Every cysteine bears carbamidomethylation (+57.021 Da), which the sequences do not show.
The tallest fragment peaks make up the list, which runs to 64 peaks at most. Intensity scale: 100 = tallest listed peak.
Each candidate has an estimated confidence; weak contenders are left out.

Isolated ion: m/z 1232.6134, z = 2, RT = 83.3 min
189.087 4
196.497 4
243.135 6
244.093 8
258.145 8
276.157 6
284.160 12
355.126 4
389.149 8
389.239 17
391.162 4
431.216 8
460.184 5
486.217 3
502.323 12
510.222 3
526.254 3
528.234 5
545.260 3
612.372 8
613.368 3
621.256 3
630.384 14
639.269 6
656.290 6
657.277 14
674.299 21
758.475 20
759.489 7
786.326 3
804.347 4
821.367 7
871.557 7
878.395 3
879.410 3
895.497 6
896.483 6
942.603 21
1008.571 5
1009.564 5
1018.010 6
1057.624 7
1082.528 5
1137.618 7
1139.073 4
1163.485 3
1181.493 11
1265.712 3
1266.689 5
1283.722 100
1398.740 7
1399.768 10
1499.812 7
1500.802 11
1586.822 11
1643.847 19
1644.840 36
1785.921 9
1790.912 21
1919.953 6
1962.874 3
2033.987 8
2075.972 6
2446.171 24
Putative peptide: STLENEFGSTDPEDAIKQILEK
Probability: 99%
Modified residues: none; Molecular formula: C106H170N26O41; Theoretical neutral mass: 2463.2017 Da; Mass error: +4.3 ppm; Backbone bonds with an ion: 17 of 21; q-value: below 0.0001; Organism: Sordaria macrospora; Order taken from the database: S1-T2, L3-E4, P12-E13, E21-K22
Fragment matches:
y(11): 1283.72
y(15) 13C: 1644.84
y(16): 1790.91
y(8): 942.60
b(6): 674.30
y(6): 758.48
y(15): 1643.85
y(3): 389.24
y(5): 630.38
b(6)-NH3: 657.28
y(4): 502.32
b(3)-H2O: 284.16
y(13) 13C: 1500.80
b(11): 1181.49
y(14): 1586.82
y(5)-H2O: 612.37
y(2)-H2O: 258.15
y(18): 2033.99
int EN: 244.09
b(4): 431.22
y(12): 1398.74
y(13): 1499.81
y(7): 871.56
y(9): 1057.62
b(7): 821.37
y(17): 1919.95
y(2): 276.16
b(19): 2075.97
int LE: 243.14
b(6)-H2O: 656.29
b(5)-NH3: 528.23
y(11)-NH3: 1266.69
b(2): 189.09
b(7)-NH3: 804.35
int NEF: 391.16
b(5): 545.26
b(11)-H2O: 1163.49
int LENE: 486.22
y(11)-H2O: 1265.71
int PEDAI: 526.25
b(18): 1962.87
b(8): 878.40

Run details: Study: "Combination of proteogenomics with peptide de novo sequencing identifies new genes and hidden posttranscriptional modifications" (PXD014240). This one is from Sordaria macrospora. Protein digestion was performed with trypsin.